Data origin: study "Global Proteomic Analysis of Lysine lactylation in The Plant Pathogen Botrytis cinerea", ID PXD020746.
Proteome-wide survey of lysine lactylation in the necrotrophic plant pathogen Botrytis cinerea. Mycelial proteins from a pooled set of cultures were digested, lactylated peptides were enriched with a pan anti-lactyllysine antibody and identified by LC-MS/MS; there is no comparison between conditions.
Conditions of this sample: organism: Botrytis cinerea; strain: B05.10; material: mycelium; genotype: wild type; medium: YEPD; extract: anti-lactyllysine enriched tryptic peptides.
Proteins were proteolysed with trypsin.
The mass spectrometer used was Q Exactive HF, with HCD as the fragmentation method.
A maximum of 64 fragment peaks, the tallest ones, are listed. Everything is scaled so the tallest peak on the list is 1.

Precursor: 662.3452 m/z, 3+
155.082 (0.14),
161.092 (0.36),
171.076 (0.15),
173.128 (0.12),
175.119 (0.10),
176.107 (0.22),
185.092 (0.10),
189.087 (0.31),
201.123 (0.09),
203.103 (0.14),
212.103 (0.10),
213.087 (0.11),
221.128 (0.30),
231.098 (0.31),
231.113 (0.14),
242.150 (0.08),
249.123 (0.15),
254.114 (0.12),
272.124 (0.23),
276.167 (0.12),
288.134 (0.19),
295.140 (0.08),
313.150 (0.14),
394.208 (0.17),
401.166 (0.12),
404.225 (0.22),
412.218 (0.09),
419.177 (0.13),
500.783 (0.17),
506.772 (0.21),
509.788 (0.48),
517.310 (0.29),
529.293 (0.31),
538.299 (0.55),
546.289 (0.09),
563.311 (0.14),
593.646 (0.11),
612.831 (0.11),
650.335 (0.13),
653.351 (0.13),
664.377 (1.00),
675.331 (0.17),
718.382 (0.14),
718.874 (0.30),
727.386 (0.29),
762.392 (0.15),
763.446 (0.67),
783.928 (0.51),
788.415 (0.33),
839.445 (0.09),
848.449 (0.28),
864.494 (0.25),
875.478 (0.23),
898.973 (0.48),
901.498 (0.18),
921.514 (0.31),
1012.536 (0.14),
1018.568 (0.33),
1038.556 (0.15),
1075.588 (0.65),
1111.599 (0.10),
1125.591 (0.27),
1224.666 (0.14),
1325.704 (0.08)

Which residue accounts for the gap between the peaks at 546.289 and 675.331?
Gap 129.042: glutamate (E), residue mass 129.043.

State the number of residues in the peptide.
A total of 18 residues.

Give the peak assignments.
161.092 a2; 171.076 b2-H2O; 189.087 b2; 272.124 b3-H2O; 401.166 b4-H2O; 419.177 b4; 546.289 y5; 612.831 y11^2; 675.331 y6; 718.382 y13-H2O^2; 718.874 y13-NH3^2; 727.386 y13^2; 783.928 y14^2; 788.415 y7; 839.445 y15-H2O^2; 848.449 y15^2; 898.973 y16^2; 901.498 y8; 1038.556 y9; 1125.591 y10; 1224.666 y11; 1325.704 y12

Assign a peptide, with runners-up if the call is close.
STTEIQTVSHIIEENGVK - high
Likely co-fragmented peptide: FTGPGTVFIQTR (2+), giving 175.119 y1; 249.123 b2; 276.167 y2; 404.225 y3; 517.310 y4; 664.377 y5; 763.446 y6; 864.494 y7; 921.514 y8; 1018.568 y9; 1075.588 y10